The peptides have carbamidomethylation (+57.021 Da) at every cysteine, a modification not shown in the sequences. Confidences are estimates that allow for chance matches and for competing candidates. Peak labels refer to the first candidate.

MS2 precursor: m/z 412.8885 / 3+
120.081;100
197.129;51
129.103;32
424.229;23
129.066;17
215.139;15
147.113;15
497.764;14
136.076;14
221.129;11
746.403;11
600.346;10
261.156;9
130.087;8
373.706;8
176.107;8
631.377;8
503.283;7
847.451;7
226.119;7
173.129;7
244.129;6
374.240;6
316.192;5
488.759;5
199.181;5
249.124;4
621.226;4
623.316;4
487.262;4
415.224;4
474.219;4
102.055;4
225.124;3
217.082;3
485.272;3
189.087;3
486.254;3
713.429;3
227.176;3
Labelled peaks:
147.113: y1
261.156: y2
374.240: y3
503.283: y4
631.377: y5
316.192: y5++
746.403: y6
373.706: y6++
847.451: y7
424.229: y7++
497.764: y8++
129.103: y1-H2O
130.087: y1-NH3
244.129: y2-NH3
485.272: y4-H2O
486.254: y4-NH3
415.224: y7-H2O++
225.124: b2-H2O
102.055: a1
215.139: a2
189.087: internal-TD-CO
217.082: internal-TD
221.129: internal-FT-CO
249.124: internal-FT
474.219: internal-TDKE
120.081: immonium F
Best candidate: EIFTDKELNK
Est. probability: 0.99
Formula: C55H89N13O19
Explained intensity: 69%
Cleavages seen: 8 of 9
Protein match: Heat shock cognate 71 kDa protein (LOC116288647, A0A6P8HFH9)
Residues: 352-361
Precursor neutral mass: 1235.644 Da

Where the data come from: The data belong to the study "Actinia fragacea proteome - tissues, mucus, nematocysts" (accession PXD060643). Sample source (organism): Actinia fragacea. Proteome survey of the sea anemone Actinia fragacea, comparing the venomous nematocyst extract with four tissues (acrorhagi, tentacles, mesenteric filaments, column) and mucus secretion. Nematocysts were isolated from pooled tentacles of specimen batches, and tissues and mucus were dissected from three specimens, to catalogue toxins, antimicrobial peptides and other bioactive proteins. Experimental condition: extract: SDT buffer protein extract, trypsin digest. Digest: trypsin. Precursors were fragmented using HCD; instrument: Q Exactive HF.